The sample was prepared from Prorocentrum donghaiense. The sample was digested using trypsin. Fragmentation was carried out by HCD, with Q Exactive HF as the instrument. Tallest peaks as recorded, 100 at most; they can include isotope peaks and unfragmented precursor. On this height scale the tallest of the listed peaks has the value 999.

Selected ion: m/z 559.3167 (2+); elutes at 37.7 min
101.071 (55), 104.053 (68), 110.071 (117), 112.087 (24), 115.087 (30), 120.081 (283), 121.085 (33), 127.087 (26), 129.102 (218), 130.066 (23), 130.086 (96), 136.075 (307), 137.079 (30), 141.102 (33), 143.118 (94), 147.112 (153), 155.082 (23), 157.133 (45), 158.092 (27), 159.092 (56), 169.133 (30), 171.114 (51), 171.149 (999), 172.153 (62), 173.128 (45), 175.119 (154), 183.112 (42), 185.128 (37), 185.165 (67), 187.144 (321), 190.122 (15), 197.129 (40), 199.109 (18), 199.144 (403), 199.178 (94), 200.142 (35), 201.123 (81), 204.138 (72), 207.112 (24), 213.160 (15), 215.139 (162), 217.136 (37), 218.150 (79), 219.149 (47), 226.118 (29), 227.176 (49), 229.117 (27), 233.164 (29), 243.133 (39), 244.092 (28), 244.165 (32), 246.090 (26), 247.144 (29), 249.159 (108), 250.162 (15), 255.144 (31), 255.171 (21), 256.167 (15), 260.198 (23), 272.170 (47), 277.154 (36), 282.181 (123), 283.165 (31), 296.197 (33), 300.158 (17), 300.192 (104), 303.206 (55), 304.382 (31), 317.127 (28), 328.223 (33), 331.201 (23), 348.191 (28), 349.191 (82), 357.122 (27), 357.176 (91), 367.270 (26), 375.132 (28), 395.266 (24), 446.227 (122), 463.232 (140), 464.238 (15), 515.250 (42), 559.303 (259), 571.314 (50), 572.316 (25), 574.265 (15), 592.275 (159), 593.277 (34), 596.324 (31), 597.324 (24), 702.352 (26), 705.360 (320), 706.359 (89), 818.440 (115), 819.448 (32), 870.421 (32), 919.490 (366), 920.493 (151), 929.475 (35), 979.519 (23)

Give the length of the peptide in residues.
10 residues in total.

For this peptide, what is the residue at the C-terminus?
Lysine (K).

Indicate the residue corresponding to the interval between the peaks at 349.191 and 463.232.
The step is 114.041; asparagine (N) has residue mass 114.043 and matches it.

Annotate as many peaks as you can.
147.112 [y1 +K], 218.150 [y2 +A], 349.191 [y3 +M], 463.232 [y4 +N], 592.275 [y5 +E], 705.360 [y6 +L], 818.440 [y7 +L], 919.490 [y8 +T], 199.144 [b2 +VV], 300.192 [b3 +T], 129.102 [y1-H2O], 130.086 [y1-NH3], 201.123 [y2-NH3], 574.265 [y5-H2O], 282.181 [b3-H2O], 395.266 [b4-H2O], 171.149 [a2], 187.144 [int(TL-CO)], 197.129 [int(TL-H2O)], 199.178 [int(LL-CO)], 215.139 [int(TL)], 227.176 [int(LL)], 243.133 [int(LE)], 244.092 [int(EN)], 246.090 [int(NM)], 317.127 [int(NMA)], 328.223 [int(TLL)], 357.122 [int(ENM-H2O)], 357.176 [int(LEN)], 375.132 [int(ENM)], 104.053 [immonium M], 172.153 [a2 isotope], 464.238 [y4 isotope], 593.277 [y5 isotope], 706.359 [y6 isotope], 819.448 [y7 isotope], 920.493 [y8 isotope]

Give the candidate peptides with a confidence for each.
VVTLLENMAK 99%

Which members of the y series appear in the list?
y1, y2, y3, y4, y5, y6, y7 and y8.